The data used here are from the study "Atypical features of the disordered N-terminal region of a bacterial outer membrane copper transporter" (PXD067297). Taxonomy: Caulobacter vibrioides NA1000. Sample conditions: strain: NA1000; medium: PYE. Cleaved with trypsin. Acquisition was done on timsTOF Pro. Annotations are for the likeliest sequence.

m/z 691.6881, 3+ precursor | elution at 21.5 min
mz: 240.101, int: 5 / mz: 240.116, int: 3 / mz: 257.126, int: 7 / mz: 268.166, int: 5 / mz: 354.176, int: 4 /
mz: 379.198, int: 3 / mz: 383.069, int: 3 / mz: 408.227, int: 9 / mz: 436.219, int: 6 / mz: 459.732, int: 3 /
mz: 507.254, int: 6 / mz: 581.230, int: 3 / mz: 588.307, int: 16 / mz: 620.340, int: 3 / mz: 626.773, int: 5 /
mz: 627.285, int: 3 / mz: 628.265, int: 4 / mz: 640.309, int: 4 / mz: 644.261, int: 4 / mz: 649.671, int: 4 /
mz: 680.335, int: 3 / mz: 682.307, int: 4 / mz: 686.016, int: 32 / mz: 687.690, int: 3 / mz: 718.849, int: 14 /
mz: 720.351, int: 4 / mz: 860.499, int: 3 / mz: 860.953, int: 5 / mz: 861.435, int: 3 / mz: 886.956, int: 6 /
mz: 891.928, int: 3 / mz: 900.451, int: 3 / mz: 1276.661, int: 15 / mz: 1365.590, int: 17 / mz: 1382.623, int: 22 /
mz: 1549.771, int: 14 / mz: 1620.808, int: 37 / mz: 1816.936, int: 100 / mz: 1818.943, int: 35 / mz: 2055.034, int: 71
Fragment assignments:
| m/z | ion |
|---|---|
| 240.101 | b2-NH3 |
| 257.126 | b2 |
| 268.166 | PVA internal |
| 354.176 | b3 |
| 436.219 | b4-NH3 |
| 507.254 | b5-NH3 |
| 588.307 | y11^2 |
| 620.340 | b6-NH3 |
| 686.016 | parent-NH3^3 |
| 718.849 | y13^2 |
| 900.451 | y17-NH3^2 |
| 1276.661 | y12 |
| 1549.771 | y14 |
| 1620.808 | y15 |
| 1816.936 | y17 |
Sequence: QQPVALC(cam)TPGVTRTSSSQR (probable, 90%)
Mass error: -0.4 ppm
Explained intensity: 54%
Backbone bonds with an ion: 7 of 18
Protein: Outer membrane protein (CCNA_03609, A0A0H3CCM9)
Taxon: Caulobacter vibrioides
Observed mass: 2072.042 Da
Residues the ladder does not order: P9-R19